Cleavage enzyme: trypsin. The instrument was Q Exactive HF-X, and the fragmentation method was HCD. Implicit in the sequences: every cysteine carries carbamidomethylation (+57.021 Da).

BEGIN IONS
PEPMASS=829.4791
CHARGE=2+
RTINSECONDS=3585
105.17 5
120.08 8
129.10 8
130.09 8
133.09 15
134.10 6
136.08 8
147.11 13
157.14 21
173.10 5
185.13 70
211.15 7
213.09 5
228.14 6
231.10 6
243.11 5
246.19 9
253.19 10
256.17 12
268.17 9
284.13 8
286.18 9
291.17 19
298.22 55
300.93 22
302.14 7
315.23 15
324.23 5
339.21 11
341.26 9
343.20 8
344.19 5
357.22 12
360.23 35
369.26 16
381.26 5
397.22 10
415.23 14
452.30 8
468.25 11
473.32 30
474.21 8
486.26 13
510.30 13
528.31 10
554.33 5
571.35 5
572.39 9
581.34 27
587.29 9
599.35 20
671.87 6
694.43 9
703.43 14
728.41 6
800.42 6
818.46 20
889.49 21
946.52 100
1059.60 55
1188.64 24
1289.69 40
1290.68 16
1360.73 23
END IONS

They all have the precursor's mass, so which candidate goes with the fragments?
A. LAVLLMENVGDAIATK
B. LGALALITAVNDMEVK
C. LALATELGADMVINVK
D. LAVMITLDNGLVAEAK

Candidate C: LALATELGADMVINVK.

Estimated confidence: 0.99
Peak annotations:
129.10  y1-H2O
130.09  y1-NH3
147.11  y1
157.14  a2
173.10  internal-AT
185.13  b2
213.09  internal-TE-H2O
228.14  internal-IN
231.10  internal-TE
246.19  y2
256.17  internal-ALA
268.17  internal-LAT-H2O
284.13  internal-ATE-H2O
286.18  internal-LAT
298.22  b3
302.14  internal-ATE
341.26  a4
343.20  y3-NH3
344.19  internal-TEL
357.22  internal-ALAT
360.23  y3
369.26  b4
415.23  internal-LATE
452.30  b5-H2O
473.32  y4
571.35  a6
572.39  y5
581.34  b6-H2O
599.35  b6
671.87  y13-H2O(2+)
694.43  b7-H2O
703.43  y6
728.41  y14-H2O(2+)
818.46  y7
889.49  y8
946.52  y9
1059.60  y10
1188.64  y11
1289.69  y12
1360.73  y13